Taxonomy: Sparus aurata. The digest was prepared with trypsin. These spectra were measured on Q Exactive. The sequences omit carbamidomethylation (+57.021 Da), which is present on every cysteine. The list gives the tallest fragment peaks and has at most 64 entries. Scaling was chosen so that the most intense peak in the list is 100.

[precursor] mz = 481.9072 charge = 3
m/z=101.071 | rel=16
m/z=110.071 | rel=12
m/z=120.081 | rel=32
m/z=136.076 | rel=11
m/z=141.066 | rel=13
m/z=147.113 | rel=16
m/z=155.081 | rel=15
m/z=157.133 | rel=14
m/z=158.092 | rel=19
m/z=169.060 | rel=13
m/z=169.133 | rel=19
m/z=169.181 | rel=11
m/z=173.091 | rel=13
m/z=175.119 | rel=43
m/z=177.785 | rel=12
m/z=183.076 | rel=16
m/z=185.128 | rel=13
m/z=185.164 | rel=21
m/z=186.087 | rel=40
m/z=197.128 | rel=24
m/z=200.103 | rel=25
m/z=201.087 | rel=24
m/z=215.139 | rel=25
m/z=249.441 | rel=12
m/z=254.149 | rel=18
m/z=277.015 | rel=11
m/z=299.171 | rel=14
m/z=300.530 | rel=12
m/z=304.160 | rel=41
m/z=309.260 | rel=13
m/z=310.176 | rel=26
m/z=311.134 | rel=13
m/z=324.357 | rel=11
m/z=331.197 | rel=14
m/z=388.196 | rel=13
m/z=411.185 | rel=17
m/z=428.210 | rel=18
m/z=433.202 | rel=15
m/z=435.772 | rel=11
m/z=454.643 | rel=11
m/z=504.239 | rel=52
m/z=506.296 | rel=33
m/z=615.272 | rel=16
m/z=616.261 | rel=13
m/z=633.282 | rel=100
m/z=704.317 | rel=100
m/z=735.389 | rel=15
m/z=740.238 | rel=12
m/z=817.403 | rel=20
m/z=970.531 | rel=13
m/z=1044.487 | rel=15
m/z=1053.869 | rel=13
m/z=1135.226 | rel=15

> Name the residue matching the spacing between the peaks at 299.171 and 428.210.
The gap equals 129.039 and corresponds to glutamate (E), which has a residue mass of 129.043.

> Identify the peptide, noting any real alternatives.
ANLEAQIAEAEER [secure, 99%]

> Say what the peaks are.
immonium Q = 101.071; int IA-CO = 157.133; a2 = 158.092; b2-NH3 = 169.060; int EA-CO = 173.091; y1 = 175.119; int EA-H2O = 183.076; int IA = 185.128; b2 = 186.087; int AQ = 200.103; int EA = 201.087; b3 = 299.171; y2 = 304.160; b4-NH3 = 411.185; b4 = 428.210; y3 = 433.202; y4 = 504.239; y5-H2O = 615.272; y5-NH3 = 616.261; y5 = 633.282; y6 = 704.317; y7 = 817.403

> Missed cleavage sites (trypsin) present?
None.

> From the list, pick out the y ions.
y1, y2, y3, y4, y5, y6 and y7.

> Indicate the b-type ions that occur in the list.
b2, b3 and b4.